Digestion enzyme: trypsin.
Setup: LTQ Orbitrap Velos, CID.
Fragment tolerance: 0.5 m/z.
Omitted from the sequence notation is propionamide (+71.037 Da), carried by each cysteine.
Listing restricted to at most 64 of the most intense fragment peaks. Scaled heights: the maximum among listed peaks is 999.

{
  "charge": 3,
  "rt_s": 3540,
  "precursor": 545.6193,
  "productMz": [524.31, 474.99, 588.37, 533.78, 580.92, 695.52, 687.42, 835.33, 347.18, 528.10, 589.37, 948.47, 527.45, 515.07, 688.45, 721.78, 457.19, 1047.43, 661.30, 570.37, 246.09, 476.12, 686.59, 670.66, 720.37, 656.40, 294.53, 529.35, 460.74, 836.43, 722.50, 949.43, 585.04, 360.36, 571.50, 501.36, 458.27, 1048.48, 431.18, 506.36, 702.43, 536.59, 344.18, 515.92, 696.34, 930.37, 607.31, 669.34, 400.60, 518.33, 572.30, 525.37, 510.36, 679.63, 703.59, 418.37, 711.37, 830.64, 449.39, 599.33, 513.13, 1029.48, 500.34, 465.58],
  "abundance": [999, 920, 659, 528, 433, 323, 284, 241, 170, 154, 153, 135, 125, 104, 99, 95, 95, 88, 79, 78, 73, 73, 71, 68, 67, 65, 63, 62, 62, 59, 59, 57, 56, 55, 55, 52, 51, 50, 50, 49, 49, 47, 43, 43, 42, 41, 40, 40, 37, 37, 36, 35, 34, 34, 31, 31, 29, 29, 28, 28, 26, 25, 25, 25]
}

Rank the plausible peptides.
* EM(ox)TASAIDIVIQTAR [firm, 99%]

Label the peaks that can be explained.
y2 246.09
y3 347.18
y5 588.37
y6 687.42
y9 2+ 515.07
b6 607.31
b7 720.37
b8 835.33
b9 948.47
b9 2+ 474.99
b10 1047.43
b10 2+ 524.31
b11 2+ 580.92
b13 2+ 695.52
y4-H2O 457.19
y5-H2O 570.37
y6-H2O 669.34
b4-H2O 431.18
b9-H2O 930.37
b10-H2O 1029.48
b14-H2O 2+ 721.78
y5 M+1 589.37
y6 M+1 688.45
b8 M+1 836.43
b9 M+1 949.43
b10 M+1 1048.48

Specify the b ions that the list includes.
b6, b7, b8, b9, b10, b11 and b13.

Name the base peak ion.
The ion at m/z 524.31 is b10 2+, corresponding to the first 10 residues (EMTASAIDIV), charge 2+.

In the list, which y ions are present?
y2, y3, y5, y6 and y9.